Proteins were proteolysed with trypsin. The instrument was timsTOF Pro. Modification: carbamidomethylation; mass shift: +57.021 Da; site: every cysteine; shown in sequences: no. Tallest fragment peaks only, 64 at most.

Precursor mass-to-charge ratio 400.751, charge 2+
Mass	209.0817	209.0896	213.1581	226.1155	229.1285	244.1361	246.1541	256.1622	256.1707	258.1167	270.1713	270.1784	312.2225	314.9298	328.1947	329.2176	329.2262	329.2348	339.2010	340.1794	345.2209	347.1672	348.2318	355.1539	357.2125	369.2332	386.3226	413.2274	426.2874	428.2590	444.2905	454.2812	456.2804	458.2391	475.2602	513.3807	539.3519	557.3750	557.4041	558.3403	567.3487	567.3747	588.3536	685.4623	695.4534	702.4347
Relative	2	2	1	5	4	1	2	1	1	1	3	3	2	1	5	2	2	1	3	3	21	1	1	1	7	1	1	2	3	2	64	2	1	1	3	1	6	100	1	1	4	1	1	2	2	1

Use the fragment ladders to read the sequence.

The precursor at m/z 400.751, charge 2+, has a neutral mass of 799.487 Da.

The y series is read from the C-terminus and starts from water plus a proton (19.018):
y2 246.1541: +227.1363 = a mass that would fit A + R, or L/I + N, or Q + V
y3 345.2209: +99.0668 = V
y4 444.2905: +99.0696 = V
y5 557.3750: +113.0845 = L/I
y6 685.4623: +128.0873 = K
Delta (MH+ - last y): 115.03 = D

With a proton (1.007) as the starting point, the b ladder from the N-terminus reads:
b(n) 357.2125: +356.2052 = an open gap
b(n) 456.2804: +99.0679 = V
The whole peptide (MH+ - H2O) lies 326.20 above the last b ion, matching an open gap

Sequence with mass gaps: DKLVV{227.1363}. Each L may be isoleucine.

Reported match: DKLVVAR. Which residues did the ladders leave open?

227.1363 = AR (calculated 227.138)
Whole peptide: calculated 799.492 Da, measured 799.487.

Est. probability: 0.99
Assigned peaks: [(213.1581, "LV internal"), (226.1155, "b2-H2O"), (229.1285, "y2-NH3"), (246.1541, "y2"), (270.1784, "VVA internal"), (328.1947, "y3-NH3"), (329.2176, "a3"), (339.2010, "b3-H2O"), (340.1794, "b3-NH3"), (345.2209, "y3"), (357.2125, "b3"), (444.2905, "y4"), (456.2804, "b4"), (557.3750, "y5"), (685.4623, "y6")]